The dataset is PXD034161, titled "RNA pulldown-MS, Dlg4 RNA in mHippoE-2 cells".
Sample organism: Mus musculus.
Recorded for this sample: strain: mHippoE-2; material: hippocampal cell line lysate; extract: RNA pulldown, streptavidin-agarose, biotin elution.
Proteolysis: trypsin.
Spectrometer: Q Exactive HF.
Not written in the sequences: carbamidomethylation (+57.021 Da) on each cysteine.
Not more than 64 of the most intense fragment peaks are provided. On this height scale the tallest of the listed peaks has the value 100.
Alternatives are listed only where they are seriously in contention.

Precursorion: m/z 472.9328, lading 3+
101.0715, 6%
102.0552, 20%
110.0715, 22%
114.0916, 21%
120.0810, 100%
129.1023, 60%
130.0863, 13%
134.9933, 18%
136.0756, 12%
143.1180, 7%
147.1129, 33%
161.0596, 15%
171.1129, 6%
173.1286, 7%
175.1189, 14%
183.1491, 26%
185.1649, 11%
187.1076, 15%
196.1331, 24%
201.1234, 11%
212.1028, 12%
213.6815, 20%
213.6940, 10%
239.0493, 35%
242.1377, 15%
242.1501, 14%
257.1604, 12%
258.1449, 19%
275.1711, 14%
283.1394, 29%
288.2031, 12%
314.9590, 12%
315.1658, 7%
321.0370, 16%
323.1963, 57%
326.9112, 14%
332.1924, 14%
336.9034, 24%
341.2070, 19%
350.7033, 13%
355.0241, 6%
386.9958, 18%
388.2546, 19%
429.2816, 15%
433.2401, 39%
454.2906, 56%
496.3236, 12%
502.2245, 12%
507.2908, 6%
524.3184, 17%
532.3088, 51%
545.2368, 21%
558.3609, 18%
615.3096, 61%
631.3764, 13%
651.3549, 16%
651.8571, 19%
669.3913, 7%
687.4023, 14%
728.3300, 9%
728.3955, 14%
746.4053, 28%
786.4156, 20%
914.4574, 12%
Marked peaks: {"147.1129": "y1 +K", "332.1924": "y3 +NA", "433.2401": "y4 +T", "532.3088": "y5 +V", "631.3764": "y6 +V", "746.4053": "y7 +D", "524.3184": "b5", "786.4156": "b7 +FD", "129.1023": "y1-H2O", "130.0863": "y1-NH3", "201.1234": "y2-NH3", "315.1658": "y3-NH3", "258.1449": "y5-NH3²⁺", "728.3955": "y7-H2O", "507.2908": "b5-NH3", "496.3236": "a5", "283.1394": "internal PNA", "545.2368": "internal PNAFD", "120.0810": "imm. F"}
Candidate sequences:
- KIPNAFDVVTNAK [99%]
Theoretical neutral mass: 1415.7773 Da; Precursor mass error: -0.5 ppm; Share of listed intensity explained: 39%; Bonds covered: 7 of 12; Organism: Mus musculus; Observed mass: 1415.777 Da; Order taken from the database: K1-A5, N11-A12